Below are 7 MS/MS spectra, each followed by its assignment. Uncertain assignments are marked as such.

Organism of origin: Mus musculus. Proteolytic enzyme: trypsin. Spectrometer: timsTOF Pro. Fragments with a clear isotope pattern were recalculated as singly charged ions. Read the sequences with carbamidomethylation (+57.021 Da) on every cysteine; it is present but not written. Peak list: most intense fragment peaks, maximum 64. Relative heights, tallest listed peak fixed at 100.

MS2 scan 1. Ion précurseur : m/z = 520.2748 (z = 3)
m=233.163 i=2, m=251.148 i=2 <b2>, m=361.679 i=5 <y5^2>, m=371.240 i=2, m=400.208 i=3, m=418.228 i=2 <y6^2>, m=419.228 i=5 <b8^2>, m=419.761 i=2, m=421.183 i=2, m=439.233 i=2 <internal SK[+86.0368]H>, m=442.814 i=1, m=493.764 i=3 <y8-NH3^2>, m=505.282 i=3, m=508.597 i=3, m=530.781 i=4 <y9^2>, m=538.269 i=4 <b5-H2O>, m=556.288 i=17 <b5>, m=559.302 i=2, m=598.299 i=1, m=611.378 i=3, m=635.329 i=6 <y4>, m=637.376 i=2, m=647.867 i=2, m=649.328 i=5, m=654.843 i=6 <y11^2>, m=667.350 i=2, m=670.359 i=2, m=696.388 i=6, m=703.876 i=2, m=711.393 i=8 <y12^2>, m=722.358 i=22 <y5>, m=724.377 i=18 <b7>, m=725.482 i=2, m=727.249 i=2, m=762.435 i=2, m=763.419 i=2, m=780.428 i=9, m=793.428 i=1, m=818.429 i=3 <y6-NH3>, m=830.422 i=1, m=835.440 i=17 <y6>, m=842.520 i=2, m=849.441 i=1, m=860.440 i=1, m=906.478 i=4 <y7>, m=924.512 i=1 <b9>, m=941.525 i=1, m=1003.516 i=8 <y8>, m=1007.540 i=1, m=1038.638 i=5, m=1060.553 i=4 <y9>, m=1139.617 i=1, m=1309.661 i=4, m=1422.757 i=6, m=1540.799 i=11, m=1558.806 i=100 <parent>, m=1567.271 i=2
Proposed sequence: HLFTGPALSK[+86.0368]HQH, highly likely, 90%
PTMs: hydroxyisobutyrylation on K10
Theoretical neutral mass: 1557.8052 Da
Error: -1.7 ppm
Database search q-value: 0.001
Peptide ends: one end was not made by the enzyme

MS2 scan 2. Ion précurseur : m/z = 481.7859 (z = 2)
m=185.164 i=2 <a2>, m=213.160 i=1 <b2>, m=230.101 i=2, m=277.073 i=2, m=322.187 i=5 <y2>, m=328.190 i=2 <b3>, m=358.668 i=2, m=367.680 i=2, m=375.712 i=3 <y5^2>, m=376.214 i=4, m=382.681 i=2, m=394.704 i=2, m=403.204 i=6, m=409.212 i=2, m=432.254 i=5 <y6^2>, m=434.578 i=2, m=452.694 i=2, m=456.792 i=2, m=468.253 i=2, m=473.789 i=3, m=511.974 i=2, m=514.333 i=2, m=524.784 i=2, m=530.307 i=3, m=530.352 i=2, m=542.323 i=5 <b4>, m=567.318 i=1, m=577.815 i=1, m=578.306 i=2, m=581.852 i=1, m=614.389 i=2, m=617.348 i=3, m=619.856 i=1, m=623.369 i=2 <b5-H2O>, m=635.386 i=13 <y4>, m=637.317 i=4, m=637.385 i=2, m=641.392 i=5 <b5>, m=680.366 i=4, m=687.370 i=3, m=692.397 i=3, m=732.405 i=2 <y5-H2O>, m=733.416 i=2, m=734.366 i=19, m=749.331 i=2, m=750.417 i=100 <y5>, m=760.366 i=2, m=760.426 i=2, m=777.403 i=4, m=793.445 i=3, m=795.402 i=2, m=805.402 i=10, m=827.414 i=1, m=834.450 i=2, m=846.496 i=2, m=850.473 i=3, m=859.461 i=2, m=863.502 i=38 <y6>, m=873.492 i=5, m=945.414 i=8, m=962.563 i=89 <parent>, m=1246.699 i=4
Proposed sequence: VLDK[+86.0368]VFR, highly likely, 90%
PTMs: hydroxyisobutyrylation on K4
Theoretical neutral mass: 961.5597 Da
Error: -2.5 ppm
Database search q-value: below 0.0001

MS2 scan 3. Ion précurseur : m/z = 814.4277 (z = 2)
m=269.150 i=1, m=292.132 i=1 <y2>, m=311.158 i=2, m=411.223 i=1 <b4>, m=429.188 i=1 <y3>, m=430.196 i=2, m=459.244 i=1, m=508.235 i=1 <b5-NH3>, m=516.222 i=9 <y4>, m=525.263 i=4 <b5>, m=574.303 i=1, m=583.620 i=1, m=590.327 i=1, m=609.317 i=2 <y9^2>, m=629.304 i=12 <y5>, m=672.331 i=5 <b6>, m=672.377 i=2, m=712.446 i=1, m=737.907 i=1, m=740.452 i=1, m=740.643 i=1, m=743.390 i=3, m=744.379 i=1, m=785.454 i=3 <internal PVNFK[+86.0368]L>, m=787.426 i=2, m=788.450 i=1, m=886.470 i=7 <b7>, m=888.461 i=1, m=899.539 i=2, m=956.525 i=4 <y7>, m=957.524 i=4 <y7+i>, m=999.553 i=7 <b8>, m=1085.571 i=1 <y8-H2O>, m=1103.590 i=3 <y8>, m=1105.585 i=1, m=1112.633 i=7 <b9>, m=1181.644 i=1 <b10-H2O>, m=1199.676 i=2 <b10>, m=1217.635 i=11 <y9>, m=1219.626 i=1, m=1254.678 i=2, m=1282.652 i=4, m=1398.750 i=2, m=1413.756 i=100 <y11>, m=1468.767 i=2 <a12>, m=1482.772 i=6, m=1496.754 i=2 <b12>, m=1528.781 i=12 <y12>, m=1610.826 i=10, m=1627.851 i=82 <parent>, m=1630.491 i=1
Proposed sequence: VDPVNFK[+86.0368]LLSHCL, highly likely, 90%
PTMs: hydroxyisobutyrylation on K7
Theoretical neutral mass: 1626.8440 Da
Error: -1.9 ppm
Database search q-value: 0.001
Peptide ends: one end was not made by the enzyme

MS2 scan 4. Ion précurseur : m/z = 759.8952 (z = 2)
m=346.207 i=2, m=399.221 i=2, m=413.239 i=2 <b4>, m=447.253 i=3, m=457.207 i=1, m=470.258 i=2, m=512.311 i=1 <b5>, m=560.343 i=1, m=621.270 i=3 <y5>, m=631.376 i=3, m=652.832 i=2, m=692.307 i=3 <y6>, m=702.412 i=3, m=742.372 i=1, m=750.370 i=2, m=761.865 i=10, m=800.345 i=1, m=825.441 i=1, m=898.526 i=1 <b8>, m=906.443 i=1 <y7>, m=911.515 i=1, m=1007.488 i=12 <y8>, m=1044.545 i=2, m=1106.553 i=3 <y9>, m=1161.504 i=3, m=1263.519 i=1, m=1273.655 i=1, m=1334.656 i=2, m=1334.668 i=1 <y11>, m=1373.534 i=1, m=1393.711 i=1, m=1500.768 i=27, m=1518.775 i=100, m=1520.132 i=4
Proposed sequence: AIDLVTK[+86.0368]ATEEDK, about even, 40%

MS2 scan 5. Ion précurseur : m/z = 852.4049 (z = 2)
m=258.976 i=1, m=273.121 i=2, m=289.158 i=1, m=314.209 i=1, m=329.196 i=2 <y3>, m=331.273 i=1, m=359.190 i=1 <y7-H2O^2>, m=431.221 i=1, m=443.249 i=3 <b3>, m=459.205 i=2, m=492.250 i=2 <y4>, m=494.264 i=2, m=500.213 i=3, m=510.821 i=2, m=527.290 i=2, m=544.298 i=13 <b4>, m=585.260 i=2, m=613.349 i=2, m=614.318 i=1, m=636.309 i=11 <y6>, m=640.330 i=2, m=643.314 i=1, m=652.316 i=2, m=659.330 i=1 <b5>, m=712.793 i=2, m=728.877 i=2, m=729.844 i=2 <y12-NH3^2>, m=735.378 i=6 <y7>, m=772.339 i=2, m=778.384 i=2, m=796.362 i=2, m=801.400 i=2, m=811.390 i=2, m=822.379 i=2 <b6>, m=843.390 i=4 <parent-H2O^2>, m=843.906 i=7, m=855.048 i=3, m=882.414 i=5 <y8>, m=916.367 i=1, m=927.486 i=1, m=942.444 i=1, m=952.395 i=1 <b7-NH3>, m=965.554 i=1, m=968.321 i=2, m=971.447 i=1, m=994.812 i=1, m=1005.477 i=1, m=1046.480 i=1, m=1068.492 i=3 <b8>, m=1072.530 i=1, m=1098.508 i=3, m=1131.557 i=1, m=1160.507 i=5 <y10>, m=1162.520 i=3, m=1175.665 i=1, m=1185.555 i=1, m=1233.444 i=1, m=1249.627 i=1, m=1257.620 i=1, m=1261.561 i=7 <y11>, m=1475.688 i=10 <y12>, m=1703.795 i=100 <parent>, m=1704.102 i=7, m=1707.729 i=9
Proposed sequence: IDK[+86.0368]TDYM[+15.9949]VGSYGPR, highly likely, 90%
PTMs: hydroxyisobutyrylation on K3 and oxidation on M7
Theoretical neutral mass: 1702.7872 Da
Error: +4.7 ppm
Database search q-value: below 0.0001

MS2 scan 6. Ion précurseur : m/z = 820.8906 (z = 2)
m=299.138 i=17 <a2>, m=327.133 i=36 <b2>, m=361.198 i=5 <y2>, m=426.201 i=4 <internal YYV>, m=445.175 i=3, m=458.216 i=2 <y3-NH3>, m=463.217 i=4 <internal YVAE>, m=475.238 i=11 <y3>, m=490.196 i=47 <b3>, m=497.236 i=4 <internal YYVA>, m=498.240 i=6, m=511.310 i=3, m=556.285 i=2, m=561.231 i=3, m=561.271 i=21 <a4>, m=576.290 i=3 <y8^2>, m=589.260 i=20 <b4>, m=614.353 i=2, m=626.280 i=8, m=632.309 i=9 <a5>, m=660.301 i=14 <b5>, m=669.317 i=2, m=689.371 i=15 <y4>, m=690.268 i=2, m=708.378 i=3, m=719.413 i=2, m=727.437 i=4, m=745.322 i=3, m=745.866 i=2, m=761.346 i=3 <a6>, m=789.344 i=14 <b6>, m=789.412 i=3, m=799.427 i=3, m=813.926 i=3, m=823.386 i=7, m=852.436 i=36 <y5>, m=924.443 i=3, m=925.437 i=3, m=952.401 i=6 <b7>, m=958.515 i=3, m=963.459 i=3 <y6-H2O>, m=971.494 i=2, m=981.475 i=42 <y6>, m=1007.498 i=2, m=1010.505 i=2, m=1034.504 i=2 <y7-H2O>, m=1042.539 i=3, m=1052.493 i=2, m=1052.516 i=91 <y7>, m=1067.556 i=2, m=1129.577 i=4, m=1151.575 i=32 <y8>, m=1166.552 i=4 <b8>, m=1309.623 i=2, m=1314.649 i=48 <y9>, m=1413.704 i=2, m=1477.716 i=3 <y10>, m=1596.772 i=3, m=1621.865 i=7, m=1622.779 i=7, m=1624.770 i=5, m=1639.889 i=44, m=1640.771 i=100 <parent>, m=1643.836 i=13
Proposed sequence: YYYVAEYK[+86.0368]NWR, highly likely, 90%
PTMs: hydroxyisobutyrylation on K8
Theoretical neutral mass: 1639.7671 Da
Error: -0.3 ppm
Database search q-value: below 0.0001

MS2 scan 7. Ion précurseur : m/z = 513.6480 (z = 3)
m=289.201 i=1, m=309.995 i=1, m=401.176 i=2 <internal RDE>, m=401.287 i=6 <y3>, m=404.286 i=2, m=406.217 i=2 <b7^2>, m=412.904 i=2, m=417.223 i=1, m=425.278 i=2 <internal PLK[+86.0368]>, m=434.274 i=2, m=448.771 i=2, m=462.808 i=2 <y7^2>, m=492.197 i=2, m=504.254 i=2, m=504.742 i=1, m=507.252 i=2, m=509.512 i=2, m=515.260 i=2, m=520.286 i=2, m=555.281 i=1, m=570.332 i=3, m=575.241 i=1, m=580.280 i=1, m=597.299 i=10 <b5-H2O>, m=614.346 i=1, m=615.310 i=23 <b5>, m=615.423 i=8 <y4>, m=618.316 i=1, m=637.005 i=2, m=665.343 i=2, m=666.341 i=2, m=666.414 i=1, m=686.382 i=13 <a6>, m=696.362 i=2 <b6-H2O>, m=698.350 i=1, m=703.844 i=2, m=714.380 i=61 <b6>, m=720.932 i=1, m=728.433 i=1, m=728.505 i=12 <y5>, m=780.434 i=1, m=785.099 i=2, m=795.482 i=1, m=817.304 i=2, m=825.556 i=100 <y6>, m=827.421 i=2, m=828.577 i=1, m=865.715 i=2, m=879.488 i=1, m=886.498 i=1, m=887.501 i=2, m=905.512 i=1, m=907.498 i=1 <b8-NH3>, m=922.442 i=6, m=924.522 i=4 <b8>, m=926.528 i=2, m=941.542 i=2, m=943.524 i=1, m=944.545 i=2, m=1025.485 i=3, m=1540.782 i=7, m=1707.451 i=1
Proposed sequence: LRDETVPLK[+86.0368]IIR, about even, 40%